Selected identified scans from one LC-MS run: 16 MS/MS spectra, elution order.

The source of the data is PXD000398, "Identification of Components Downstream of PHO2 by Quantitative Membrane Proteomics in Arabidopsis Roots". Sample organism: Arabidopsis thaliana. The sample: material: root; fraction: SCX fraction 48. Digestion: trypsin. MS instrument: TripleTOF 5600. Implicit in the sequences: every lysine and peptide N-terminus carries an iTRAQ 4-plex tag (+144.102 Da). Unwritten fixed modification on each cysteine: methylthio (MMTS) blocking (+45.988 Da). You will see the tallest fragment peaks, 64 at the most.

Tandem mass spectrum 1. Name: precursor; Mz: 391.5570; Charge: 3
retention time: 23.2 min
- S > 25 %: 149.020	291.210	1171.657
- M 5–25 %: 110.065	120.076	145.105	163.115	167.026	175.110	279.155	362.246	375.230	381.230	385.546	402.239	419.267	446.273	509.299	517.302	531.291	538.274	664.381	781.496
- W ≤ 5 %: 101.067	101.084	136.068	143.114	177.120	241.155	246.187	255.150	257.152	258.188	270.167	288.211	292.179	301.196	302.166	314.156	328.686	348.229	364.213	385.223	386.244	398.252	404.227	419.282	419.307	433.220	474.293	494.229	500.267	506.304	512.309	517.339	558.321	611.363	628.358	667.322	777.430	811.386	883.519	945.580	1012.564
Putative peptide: VHQFAATVR - fairly high
Cleavages seen: 5 of 8
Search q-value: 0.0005
Stretches of unproven order: V1-H2, T7-R9
Ions assigned: 255.150 b(3)^2, 328.686 b(4)^2, 375.230 y(3), 381.230 b(2), 446.273 y(4), 509.299 b(3), 517.302 y(5), 664.381 y(6)

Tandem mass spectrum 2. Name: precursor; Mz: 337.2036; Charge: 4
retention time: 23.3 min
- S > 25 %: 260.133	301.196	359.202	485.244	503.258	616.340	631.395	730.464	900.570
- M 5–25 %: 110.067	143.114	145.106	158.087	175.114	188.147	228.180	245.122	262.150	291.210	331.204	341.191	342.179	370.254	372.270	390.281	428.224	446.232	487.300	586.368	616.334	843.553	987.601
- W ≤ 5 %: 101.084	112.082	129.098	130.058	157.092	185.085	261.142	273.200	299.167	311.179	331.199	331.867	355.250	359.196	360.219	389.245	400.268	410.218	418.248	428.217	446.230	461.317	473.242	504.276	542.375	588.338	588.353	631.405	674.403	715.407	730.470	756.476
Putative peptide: DVSGIVKPSR - high
Cleavages seen: 8 of 9
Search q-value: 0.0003
Stretches of unproven order: S9-R10
Ions assigned: 245.122 y(2)-NH3, 260.133 b(1), 262.150 y(2), 331.204 a(2), 341.191 b(2)-H2O, 342.179 y(3)-NH3, 359.202 b(2), 370.254 int KP, 372.270 int VK, 418.248 a(3), 428.224 b(3)-H2O, 446.232 b(3), 485.244 b(4)-H2O, 503.258 b(4), 542.375 int GIVK, 616.340 b(5), 631.405 y(4), 715.407 b(6), 730.470 y(5), 843.553 y(6), 900.570 y(7), 987.601 b(7)

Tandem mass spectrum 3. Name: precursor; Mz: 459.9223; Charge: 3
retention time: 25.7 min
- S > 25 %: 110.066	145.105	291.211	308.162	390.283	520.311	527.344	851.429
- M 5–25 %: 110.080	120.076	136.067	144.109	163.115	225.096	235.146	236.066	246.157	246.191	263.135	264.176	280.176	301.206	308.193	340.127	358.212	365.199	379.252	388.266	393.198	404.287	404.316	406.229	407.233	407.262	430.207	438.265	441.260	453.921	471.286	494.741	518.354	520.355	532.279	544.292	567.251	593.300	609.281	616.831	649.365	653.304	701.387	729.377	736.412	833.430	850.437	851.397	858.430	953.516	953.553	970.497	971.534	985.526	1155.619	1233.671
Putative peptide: YVLESDHVK - fairly high
Cleavages seen: 7 of 8
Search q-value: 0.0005
Stretches of unproven order: Y1-V2
Ions assigned: 264.176 y(3)^2, 280.176 a(1), 291.211 y(1), 340.127 int SDH, 365.199 y(5)^2, 379.252 a(2), 390.283 y(2), 453.921 prec-H2O^3, 494.741 b(7)^2, 527.344 y(3), 649.365 b(4), 736.412 b(5), 833.430 b(6)-H2O, 851.429 b(6), 858.430 y(6), 953.516 y(7)-H2O, 971.534 y(7)

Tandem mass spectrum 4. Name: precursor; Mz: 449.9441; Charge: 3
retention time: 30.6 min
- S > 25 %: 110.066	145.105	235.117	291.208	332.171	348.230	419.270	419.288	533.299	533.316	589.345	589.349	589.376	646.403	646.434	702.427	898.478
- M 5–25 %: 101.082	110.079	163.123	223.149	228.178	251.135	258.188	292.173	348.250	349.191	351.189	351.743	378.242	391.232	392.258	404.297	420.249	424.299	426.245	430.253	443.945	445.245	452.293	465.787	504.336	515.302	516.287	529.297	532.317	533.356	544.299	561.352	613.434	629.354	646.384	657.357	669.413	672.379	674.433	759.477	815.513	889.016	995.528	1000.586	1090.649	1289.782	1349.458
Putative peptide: IPPHLLNAGK - fairly high
Cleavages seen: 8 of 9
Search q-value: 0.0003
Stretches of unproven order: none
Ions assigned: 258.188 b(1), 291.208 y(1), 348.230 y(2), 419.270 y(3), 424.299 a(3), 443.945 prec-H2O^3, 452.293 b(3), 515.302 y(4)-H2O, 516.287 y(4)-NH3, 533.316 y(4), 561.352 a(4), 589.349 b(4), 629.354 y(5)-NH3, 646.403 y(5), 674.433 a(5), 702.427 b(5), 759.477 y(6), 815.513 b(6), 1000.586 b(8), 1090.649 y(9)

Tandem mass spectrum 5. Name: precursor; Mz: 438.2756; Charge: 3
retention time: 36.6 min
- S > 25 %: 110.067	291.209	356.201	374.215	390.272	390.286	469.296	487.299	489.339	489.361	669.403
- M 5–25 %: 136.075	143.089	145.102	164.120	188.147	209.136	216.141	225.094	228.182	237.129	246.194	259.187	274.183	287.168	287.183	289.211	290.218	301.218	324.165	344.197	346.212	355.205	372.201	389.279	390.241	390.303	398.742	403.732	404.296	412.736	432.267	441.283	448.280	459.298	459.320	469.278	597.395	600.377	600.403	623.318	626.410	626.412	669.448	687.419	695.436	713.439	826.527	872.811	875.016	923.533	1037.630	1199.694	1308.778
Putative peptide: AASILSHVVK - high
Cleavages seen: 8 of 9
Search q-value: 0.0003
Stretches of unproven order: A1-A2
Ions assigned: 259.187 a(2), 274.183 y(1)-NH3, 287.183 b(2), 291.209 y(1), 324.165 int SHV, 356.201 b(3)-H2O, 374.215 b(3), 390.286 y(2), 403.732 b(7)-H2O^2, 412.736 b(7)^2, 432.267 prec-H2O^3, 469.296 b(4)-H2O, 487.299 b(4), 489.361 y(3), 600.377 b(5), 626.410 y(4), 669.403 b(6)-H2O, 687.419 b(6), 695.436 y(5)-H2O, 713.439 y(5), 826.527 y(6), 923.533 b(8)

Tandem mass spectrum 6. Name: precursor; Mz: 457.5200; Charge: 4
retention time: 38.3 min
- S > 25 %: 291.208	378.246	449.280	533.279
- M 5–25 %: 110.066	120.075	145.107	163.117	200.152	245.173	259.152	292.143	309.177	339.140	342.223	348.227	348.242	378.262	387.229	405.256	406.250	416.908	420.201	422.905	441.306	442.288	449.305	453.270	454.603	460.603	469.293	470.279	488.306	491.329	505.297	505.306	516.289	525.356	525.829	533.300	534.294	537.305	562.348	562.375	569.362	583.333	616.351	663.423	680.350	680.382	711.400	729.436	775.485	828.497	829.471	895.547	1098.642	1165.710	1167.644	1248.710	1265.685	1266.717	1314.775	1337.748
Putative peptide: IETQLVSHNVALSK - high
Cleavages seen: 8 of 13
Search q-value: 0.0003
Stretches of unproven order: I1-E2, T3-Q4, S7-H8, N9-V10, S13-K14
Ions assigned: 378.246 y(2), 387.229 b(2), 453.270 prec-NH3^4, 470.279 b(3)-H2O, 491.329 y(3), 562.375 y(4), 616.351 b(4), 729.436 b(5), 775.485 y(6), 828.497 b(6), 1098.642 y(9), 1265.685 b(10)

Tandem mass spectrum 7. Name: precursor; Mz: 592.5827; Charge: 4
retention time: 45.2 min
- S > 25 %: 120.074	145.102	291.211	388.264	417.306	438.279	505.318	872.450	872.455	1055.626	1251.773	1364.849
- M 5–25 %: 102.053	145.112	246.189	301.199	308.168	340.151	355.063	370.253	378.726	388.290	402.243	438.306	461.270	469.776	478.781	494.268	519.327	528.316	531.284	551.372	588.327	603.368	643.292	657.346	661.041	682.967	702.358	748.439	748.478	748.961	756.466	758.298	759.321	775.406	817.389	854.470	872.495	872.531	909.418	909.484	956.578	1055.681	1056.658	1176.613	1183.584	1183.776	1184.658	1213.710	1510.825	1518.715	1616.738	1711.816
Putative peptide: KPQNLSVPVLMPGDNTPK - fairly high
Cleavages seen: 11 of 17
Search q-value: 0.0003
Stretches of unproven order: P2-N4, L5-S6, P8-V9, G13-D14, N15-T16
Ions assigned: 291.211 y(1), 388.264 y(2), 417.306 b(1), 519.327 b(7)-H2O^2, 528.316 b(7)^2, 588.327 prec-NH3^4, 603.368 y(4), 748.439 b(11)^2, 756.466 b(4), 775.406 y(6), 854.470 y(15)-H2O^2, 872.455 y(7), 956.578 b(6), 1055.626 b(7), 1251.773 b(9), 1364.849 b(10)

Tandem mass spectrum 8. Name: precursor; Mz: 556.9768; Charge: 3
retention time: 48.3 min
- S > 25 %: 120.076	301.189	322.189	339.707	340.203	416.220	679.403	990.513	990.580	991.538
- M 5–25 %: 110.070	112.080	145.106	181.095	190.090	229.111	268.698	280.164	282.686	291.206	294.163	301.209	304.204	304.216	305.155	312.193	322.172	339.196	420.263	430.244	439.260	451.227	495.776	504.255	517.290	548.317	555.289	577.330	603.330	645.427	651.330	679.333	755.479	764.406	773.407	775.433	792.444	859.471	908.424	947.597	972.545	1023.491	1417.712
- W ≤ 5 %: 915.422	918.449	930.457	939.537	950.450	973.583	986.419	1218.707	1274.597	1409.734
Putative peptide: FKDPTIVEEFR - high
Cleavages seen: 6 of 10
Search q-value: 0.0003
Stretches of unproven order: F1-K2, P4-T5, V7-E8, F10-R11
Ions assigned: 282.686 b(2)^2, 305.155 y(2)-NH3, 312.193 int PTI, 322.189 y(2), 340.203 b(3)^2, 430.244 b(5)-H2O^2, 439.260 b(5)^2, 451.227 y(3), 679.333 y(5), 679.403 b(3), 859.471 b(5)-H2O, 990.513 y(8), 990.580 b(6), 1218.707 b(8)

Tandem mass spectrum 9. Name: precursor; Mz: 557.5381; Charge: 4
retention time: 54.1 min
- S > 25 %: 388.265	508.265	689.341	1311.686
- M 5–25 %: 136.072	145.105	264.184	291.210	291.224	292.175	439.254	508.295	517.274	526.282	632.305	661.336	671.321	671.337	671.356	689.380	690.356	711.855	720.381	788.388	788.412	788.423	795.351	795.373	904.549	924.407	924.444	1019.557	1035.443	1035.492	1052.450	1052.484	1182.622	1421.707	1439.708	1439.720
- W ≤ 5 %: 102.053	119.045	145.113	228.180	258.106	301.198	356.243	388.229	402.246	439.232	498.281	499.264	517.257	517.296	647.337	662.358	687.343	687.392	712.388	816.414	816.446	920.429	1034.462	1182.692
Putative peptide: FFSYVQEYDEKDPK - high
Cleavages seen: 11 of 13
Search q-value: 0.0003
Stretches of unproven order: E10-D12
Ions assigned: 258.106 int QE, 264.184 a(1), 291.210 y(1), 292.175 b(1), 388.229 int KD, 388.265 y(2), 402.246 int EK, 439.254 b(2), 498.281 a(3), 499.264 int DEK-H2O, 508.265 b(3)-H2O, 517.274 int DEK, 526.282 b(3), 647.337 y(8)-H2O^2, 671.337 b(4)-H2O, 689.341 b(4), 711.855 y(9)-NH3^2, 788.412 b(5), 904.549 y(5), 920.429 b(12)^2, 1019.557 y(6), 1182.622 y(7), 1311.686 y(8), 1421.707 y(9)-H2O, 1439.720 y(9)

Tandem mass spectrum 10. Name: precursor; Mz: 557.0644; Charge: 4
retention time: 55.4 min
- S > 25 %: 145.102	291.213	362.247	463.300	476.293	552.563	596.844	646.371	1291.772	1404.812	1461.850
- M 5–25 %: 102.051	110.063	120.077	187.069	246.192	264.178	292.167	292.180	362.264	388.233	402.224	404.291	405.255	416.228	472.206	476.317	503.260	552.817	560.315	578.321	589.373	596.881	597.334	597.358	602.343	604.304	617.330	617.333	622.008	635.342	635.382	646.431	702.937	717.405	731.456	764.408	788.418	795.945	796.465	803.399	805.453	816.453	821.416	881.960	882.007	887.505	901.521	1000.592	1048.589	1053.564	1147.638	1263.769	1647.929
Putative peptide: FLALTDKDVLGEGDTAK - high
Cleavages seen: 14 of 16
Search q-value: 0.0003
Stretches of unproven order: T5-D6, K7-D8
Ions assigned: 120.077 imm. F, 187.069 int GE, 264.178 a(1), 291.213 y(1), 292.180 b(1), 362.247 y(2), 405.255 b(2), 463.300 y(3), 476.293 b(3), 552.563 prec-H2O^4, 552.817 prec-NH3^4, 560.315 y(4)-H2O, 578.321 y(4), 589.373 b(4), 596.844 b(8)^2, 604.304 int TDKD, 617.333 y(5)-H2O, 635.342 y(5), 646.371 b(9)^2, 795.945 b(12)^2, 803.399 y(7)-H2O, 805.453 b(6), 821.416 y(7), 881.960 b(14)^2, 1291.772 b(9), 1404.812 b(10), 1461.850 b(11), 1647.929 b(13)

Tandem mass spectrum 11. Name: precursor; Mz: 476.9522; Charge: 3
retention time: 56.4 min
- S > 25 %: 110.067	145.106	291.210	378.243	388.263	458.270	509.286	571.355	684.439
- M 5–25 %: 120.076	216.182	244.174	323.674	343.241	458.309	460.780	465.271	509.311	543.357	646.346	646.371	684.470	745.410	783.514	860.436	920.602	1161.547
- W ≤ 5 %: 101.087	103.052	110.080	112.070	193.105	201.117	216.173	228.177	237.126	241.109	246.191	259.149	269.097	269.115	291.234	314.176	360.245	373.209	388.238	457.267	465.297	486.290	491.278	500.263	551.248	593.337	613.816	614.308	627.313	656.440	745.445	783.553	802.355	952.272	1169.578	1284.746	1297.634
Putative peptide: VVDLIVHMSK - high
Cleavages seen: 9 of 9
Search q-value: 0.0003
Stretches of unproven order: none
Ions assigned: 216.182 a(1), 244.174 b(1), 291.210 y(1), 323.674 y(4)^2, 343.241 b(2), 373.209 y(5)^2, 378.243 y(2), 458.270 b(3), 460.780 b(7)^2, 486.290 y(7)^2, 491.278 y(3)-H2O, 509.286 y(3), 543.357 a(4), 571.355 b(4), 593.337 y(9)^2, 646.346 y(4), 656.440 a(5), 684.439 b(5), 745.410 y(5), 783.514 b(6)

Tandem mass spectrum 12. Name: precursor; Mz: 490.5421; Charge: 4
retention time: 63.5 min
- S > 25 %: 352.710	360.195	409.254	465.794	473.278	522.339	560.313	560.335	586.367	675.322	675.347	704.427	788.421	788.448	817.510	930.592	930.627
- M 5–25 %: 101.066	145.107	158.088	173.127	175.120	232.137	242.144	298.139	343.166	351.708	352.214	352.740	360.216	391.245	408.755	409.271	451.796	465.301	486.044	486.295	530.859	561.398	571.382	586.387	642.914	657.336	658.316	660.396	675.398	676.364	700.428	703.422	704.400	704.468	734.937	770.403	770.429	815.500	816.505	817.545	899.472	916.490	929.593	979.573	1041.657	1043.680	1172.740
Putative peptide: KATDLLLQLDSIQGR - high
Cleavages seen: 11 of 14
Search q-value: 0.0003
Stretches of unproven order: K1-D4
Ions assigned: 175.120 y(1), 232.137 y(2), 343.166 y(3)-NH3, 352.710 b(4)^2, 360.195 y(3), 409.254 b(5)^2, 465.794 b(6)^2, 473.278 y(4), 486.044 prec-H2O^4, 486.295 prec-NH3^4, 522.339 b(7)^2, 560.313 y(5), 561.398 a(3), 571.382 b(3)-H2O, 586.367 b(8)^2, 642.914 b(9)^2, 657.336 y(6)-H2O, 658.316 y(6)-NH3, 675.347 y(6), 700.428 b(10)^2, 704.427 b(4), 734.937 b(11)-H2O^2, 770.403 y(7)-H2O, 788.421 y(7), 817.510 b(5), 899.472 y(8)-NH3, 916.490 y(8), 930.592 b(6), 1043.680 b(7)

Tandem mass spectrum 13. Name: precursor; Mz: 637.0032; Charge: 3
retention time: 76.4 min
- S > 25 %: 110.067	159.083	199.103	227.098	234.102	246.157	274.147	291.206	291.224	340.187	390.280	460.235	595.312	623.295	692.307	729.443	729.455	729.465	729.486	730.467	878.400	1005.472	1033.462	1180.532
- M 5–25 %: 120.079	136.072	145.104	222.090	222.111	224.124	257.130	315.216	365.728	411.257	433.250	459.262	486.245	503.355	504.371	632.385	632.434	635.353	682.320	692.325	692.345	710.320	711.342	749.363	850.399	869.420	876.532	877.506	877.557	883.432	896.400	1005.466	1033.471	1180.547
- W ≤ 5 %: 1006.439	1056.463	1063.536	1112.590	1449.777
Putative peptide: EWYSWHFPELVK - high
Cleavages seen: 8 of 11
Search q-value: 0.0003
Stretches of unproven order: P8-L10, V11-K12
Ions assigned: 120.079 imm. F, 246.157 a(1), 274.147 b(1), 340.187 int PEL, 390.280 y(2), 460.235 b(2), 623.295 b(3), 635.353 y(9)-NH3^2, 692.325 b(4)-H2O, 710.320 b(4), 729.465 y(5), 876.532 y(6), 878.400 b(5)-H2O, 896.400 b(5), 1005.466 a(6), 1033.462 b(6), 1180.532 b(7), 1449.777 y(10)

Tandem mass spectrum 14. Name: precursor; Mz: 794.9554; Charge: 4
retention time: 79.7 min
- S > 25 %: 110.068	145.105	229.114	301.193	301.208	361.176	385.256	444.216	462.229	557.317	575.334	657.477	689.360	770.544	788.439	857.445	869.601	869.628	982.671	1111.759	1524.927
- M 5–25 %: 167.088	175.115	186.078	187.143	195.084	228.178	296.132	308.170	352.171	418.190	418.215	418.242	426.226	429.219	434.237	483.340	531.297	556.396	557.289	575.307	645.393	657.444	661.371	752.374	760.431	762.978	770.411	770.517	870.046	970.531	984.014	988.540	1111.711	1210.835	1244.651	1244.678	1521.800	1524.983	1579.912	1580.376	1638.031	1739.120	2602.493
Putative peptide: SETINVSLANAGHTLGGAEVELVLKPLR - high
Cleavages seen: 16 of 27
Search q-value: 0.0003
Stretches of unproven order: S1-T3, S7-L8, A9-A11, G12-H13, G16-E19, P26-R28
Ions assigned: 110.068 imm. H, 385.256 y(3), 434.237 a(3), 444.216 b(3)-H2O, 462.229 b(3), 483.340 y(7)-NH3^2, 575.307 b(4), 657.444 y(4), 689.360 b(5), 760.431 a(6), 762.978 y(13)^2, 770.411 b(14)^2, 770.544 y(5), 788.439 b(6), 857.445 b(7)-H2O, 869.601 y(6), 870.046 y(15)^2, 970.531 b(8)-H2O, 982.671 y(7), 984.014 b(19)^2, 988.540 b(8), 1111.711 y(8), 1244.651 b(11), 1521.800 b(14)-H2O, 1524.927 y(13), 1638.031 y(14), 2602.493 y(24)

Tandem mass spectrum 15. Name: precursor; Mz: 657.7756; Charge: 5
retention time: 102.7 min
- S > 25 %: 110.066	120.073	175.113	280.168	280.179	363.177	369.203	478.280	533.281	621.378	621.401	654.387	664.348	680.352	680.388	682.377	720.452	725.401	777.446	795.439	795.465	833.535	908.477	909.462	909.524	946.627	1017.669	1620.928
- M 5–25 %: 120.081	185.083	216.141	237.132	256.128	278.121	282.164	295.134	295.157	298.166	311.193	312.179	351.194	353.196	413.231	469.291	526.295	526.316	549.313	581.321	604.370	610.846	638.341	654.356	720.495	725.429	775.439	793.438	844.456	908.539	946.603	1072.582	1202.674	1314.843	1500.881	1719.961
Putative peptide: HALDTLLQTTFVNSVDAPSLALLVPIVHR - fairly high
Cleavages seen: 13 of 28
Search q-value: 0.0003
Stretches of unproven order: A2-D4, Q8-V15, D16-A17, P18-L20, P25-V27, H28-R29
Ions assigned: 120.081 imm. F, 256.128 int APS, 282.164 b(1), 295.157 y(2)-NH3, 311.193 y(5)^2, 312.179 y(2), 581.321 b(4), 610.846 b(10)-H2O^2, 621.378 y(5), 664.348 b(5)-H2O, 682.377 b(5), 720.452 y(6), 777.446 b(6)-H2O, 795.439 b(6), 833.535 y(7), 908.539 b(7), 946.627 y(8), 1017.669 y(9), 1314.843 y(12), 1500.881 y(14)

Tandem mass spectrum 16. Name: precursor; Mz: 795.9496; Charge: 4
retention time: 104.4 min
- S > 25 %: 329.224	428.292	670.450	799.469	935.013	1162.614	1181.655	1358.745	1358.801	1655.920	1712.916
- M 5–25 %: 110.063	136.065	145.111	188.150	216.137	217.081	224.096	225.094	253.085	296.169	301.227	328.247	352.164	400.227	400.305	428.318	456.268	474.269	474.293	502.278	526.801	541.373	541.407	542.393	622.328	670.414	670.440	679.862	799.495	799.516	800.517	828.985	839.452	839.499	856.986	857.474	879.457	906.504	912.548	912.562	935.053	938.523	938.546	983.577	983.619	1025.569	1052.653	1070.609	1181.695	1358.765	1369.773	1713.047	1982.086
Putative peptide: AIVIEELASELGVGPSIPVHSVLHDWIR - high
Cleavages seen: 17 of 27
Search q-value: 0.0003
Stretches of unproven order: A1-V3, P15-I17, P18-V19, L23-R28
Ions assigned: 145.111 tag ion, 188.150 a(1), 217.081 int SE, 400.305 a(3), 428.292 b(3), 456.268 y(3)-H2O, 541.373 b(4), 622.328 y(10)-H2O^2, 670.414 b(5), 679.862 y(11)^2, 799.469 b(6), 839.452 y(6), 906.504 y(16)^2, 912.548 b(7), 935.013 y(17)^2, 938.523 y(7), 983.577 b(8), 1025.569 y(8), 1070.609 b(9), 1162.614 y(9), 1181.655 b(10)-H2O, 1358.745 y(11), 1369.773 b(12), 1655.920 y(14), 1712.916 y(15), 1982.086 y(18)